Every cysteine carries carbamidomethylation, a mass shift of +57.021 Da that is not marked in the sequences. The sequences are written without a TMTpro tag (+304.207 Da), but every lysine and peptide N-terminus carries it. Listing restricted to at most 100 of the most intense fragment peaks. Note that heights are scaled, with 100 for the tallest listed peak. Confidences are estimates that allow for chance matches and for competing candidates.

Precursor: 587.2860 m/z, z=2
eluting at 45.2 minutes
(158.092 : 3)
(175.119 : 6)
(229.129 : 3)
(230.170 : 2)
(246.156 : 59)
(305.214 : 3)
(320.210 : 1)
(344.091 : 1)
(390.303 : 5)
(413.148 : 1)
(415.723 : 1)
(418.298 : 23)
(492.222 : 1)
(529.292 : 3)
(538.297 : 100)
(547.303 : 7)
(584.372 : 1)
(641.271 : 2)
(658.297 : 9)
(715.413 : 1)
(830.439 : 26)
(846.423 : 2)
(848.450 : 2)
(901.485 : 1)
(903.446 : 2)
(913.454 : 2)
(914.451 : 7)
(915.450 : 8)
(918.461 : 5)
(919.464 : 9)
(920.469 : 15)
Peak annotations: 158.092 y1-NH3, 175.119 y1, 229.129 y2-NH3, 246.156 y2, 305.214 tag ion, 390.303 a1, 418.298 b1, 492.222 y4, 538.297 precursor-H3PO4 2+, 584.372 b3-H3PO4, 658.297 y6-H3PO4, 715.413 b4-H3PO4, 830.439 b5-H3PO4, 901.485 b6-H3PO4
Shortlist:
1) LPS[Phospho]MDAR (confidence 99%)
Modifications: phosphorylation on S3; Formula: C40[13C]7H82N11[15N]2O17PS; Precursor error: -0.9 ppm; Share of listed intensity explained: 78%; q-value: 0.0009; Protein match: Roundabout homolog 1 (ROBO1, Q9Y6N7); Residues: 1511-1517; Organism: Homo sapiens; Neutral mass: 1172.557 Da; Order not shown by the fragments: P2-S3, M4-D5

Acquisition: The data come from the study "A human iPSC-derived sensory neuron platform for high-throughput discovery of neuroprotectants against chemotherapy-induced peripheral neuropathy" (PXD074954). Sample organism: Homo sapiens. Conditions of this sample: run type: fraction series; extract: Fe-NTA phosphopeptide enrichment; fraction: 16. Protein cleavage by trypsin. Instrument: Orbitrap Ascend (fragmentation by HCD).